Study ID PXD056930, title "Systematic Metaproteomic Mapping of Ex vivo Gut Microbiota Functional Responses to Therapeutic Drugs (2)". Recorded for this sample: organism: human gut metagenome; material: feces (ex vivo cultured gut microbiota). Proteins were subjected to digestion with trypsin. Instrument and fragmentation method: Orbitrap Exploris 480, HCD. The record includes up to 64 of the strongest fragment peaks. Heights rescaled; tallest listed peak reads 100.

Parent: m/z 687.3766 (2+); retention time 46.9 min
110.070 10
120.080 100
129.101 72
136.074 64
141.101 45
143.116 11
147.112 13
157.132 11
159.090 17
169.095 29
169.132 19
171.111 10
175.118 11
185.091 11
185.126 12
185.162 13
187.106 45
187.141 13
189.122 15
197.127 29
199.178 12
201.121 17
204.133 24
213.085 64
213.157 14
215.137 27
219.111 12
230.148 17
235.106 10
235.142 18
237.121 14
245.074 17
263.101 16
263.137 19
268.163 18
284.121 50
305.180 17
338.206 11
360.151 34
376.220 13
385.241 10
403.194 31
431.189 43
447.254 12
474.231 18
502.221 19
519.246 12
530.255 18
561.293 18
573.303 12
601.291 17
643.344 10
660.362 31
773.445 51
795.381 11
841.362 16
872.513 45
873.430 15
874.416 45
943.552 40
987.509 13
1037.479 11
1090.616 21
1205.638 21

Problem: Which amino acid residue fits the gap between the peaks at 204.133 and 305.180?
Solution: That is a gap of 101.047, so it matches threonine (T) (residue mass 101.048).

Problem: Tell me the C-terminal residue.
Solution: Residue: glycine (G).

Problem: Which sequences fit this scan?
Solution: APDFAVIVNAATKG (firm)

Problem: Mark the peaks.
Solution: 120.080 is imm. F; 141.101 is a2; 143.116 is int. AV-CO; 169.095 is b2; 171.111 is int. AV; 185.091 is int. PD-CO; 185.162 is int. VI-CO; 187.106 is y2-NH3; 204.133 is y2; 213.085 is int. PD; 213.157 is int. VI; 219.111 is int. FA; 230.148 is int. TK; 235.106 is int. DF-CO; 263.101 is int. DF; 284.121 is b3; 305.180 is y3; 360.151 is int. PDF; 376.220 is y4; 403.194 is a4; 431.189 is b4; 447.254 is y5; 474.231 is a5; 502.221 is b5; 530.255 is int. PDFAV; 561.293 is y6; 601.291 is b6; 643.344 is int. PDFAVI; 660.362 is y7; 773.445 is y8; 872.513 is y9; 943.552 is y10; 1090.616 is y11; 1205.638 is y12

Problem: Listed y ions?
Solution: y2, y3, y4, y5, y6, y7, y8, y9, y10, y11 and y12.